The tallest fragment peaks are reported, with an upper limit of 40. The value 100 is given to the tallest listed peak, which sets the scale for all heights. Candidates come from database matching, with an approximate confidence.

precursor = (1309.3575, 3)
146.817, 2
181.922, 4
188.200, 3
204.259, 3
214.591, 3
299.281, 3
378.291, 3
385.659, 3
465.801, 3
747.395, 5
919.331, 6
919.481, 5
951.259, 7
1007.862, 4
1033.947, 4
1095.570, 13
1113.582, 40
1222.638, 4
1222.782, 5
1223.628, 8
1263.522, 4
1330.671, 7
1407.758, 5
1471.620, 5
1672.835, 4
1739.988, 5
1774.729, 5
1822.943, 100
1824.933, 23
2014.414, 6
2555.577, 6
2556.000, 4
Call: EKDSAPTAVTIPVAPTVVNAAAPSTTTLTTTTAGTVSEVR
Probability correct: 60%
Other contenders: something else (40%)
Fragment ions: 747.395 y7 | 919.481 y9 +TA | 1222.638 y12 +TTT | 1822.943 y18 | 1113.582 b11 | 1095.570 b11-H2O

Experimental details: Origin (species): Mus musculus. Recorded for this sample: material: RNA pull-down eluate from differentiated neuronal cell lysate; extract: desthiobiotinylated RNA affinity purification. Digestion of the proteins employed trypsin. The spectra were recorded on Q Exactive HF. The peak lists were processed by MaxQuant, which moves fragments of known charge to their 1+ m/z.